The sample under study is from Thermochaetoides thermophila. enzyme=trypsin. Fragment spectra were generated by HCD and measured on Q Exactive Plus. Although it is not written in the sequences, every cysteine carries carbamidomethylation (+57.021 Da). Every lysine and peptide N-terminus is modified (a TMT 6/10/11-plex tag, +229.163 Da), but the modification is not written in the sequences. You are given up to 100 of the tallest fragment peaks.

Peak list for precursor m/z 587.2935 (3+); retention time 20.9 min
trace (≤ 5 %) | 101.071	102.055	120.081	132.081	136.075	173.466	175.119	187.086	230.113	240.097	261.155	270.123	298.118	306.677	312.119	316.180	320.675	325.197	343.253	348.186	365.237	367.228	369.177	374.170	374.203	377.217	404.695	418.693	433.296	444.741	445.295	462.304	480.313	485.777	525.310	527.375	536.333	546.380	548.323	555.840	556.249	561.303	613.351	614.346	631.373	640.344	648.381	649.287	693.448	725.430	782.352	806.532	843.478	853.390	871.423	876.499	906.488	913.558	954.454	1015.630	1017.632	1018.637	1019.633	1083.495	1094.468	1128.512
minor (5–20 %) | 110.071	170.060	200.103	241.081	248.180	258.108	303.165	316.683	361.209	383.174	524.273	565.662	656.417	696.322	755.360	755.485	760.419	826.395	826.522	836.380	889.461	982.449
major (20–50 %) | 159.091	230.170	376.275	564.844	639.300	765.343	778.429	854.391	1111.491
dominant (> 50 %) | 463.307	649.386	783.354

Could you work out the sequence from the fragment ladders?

A precursor at m/z 587.2935 with charge 3+ means a neutral mass of 1758.859 Da.

y series, C-terminal end first, starting from the mass of water plus a proton (19.018):
y1 376.275: +357.257 = K(+229.16)
y2 463.307: +87.032 = S
y3 649.386: +186.079 = W
y4 778.429: +129.043 = E
y5 906.488: +128.059 = Q
Final y -> MH+: 853.38 = an unassigned stretch

The b ions, taken from the N-terminus, build up from a proton (1.007):
b1 361.209: +360.202 = M with the terminal +229.16
b2 524.273: +163.064 = Y
b3 639.300: +115.027 = D
b4 696.322: +57.022 = G
b5 783.354: +87.032 = S
b6 854.391: +71.037 = A
b7 982.449: +128.058 = Q
b8 1111.491: +129.042 = E
Subtract the last b ion from the whole peptide (MH+, less water): 630.36 = an unassigned stretch

The peptide that matches is MYDGSAQEWSK, with a calculated mass of 1758.865 Da.

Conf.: 0.99
Marked peaks:
| m/z | ion |
|---|---|
| 101.071 | imm. Q |
| 102.055 | imm. E |
| 136.075 | imm. Y |
| 159.091 | imm. W |
| 200.103 | int. AQ |
| 230.113 | int. QE-CO |
| 230.170 | tag ion |
| 240.097 | int. QE-H2O |
| 258.108 | int. QE |
| 316.683 | y3-NH3(2+) |
| 325.197 | y3(2+) |
| 361.209 | b1 |
| 376.275 | y1 |
| 444.741 | y5-H2O(2+) |
| 445.295 | y2-H2O |
| 463.307 | y2 |
| 524.273 | b2 |
| 631.373 | y3-H2O |
| 639.300 | b3 |
| 649.386 | y3 |
| 696.322 | b4 |
| 755.360 | a5 |
| 760.419 | y4-H2O |
| 765.343 | b5-H2O |
| 778.429 | y4 |
| 783.354 | b5 |
| 826.395 | a6 |
| 836.380 | b6-H2O |
| 854.391 | b6 |
| 889.461 | y5-NH3 |
| 906.488 | y5 |
| 954.454 | a7 |
| 982.449 | b7 |
| 1083.495 | a8 |
| 1094.468 | b8-NH3 |
| 1111.491 | b8 |